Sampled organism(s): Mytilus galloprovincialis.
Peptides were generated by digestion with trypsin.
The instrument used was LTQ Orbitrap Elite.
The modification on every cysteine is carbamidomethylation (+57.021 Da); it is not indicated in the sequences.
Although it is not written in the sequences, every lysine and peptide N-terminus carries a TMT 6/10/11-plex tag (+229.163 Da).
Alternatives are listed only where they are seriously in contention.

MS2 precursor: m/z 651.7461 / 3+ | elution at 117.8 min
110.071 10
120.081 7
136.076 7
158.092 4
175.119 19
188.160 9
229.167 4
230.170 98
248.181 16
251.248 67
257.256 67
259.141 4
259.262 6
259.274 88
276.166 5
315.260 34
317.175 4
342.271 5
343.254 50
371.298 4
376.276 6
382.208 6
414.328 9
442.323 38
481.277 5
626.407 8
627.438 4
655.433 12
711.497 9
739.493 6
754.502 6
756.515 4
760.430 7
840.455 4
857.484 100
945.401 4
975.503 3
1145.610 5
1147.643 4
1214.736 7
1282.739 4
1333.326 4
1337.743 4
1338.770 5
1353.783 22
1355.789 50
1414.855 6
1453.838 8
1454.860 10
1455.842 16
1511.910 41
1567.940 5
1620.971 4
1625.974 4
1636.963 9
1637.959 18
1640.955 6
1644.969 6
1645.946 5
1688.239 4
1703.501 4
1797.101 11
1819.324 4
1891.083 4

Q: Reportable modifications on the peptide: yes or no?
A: The answer is no.

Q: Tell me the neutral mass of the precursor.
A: Taking the proton mass 1.00728 off the m/z and then multiplying by 3 gives 1952.216 Da.

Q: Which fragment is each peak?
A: 175.119 (y1) | 276.166 (y2) | 760.430 (y8) | 857.484 (y9) | 1214.736 (y10) | 1414.855 (y12) | 1511.910 (y13) | 343.254 (b1) | 442.323 (b2) | 626.407 (b4) | 739.493 (b5) | 158.092 (y1-NH3) | 259.141 (y2-NH3) | 840.455 (y9-NH3) | 315.260 (a1) | 414.328 (a2) | 711.497 (a5) | 382.208 (internal PGAGV) | 481.277 (internal PGAGVV) | 655.433 (internal PSLK) | 230.170 (intact tag)

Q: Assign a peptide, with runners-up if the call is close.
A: IVPSLKPGAGVVTTR [99%]

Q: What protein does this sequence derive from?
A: Acetyl-CoA hydrolase (MGAL_10B032800, A0A8B6EXG2), residues 1172 to 1186; it is shared, with other genes numbering 1.

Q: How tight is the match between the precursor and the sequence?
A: The theoretical value, m/z 651.7469, yields a relative error of -1.2 ppm.

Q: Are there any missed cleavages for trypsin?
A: None were missed.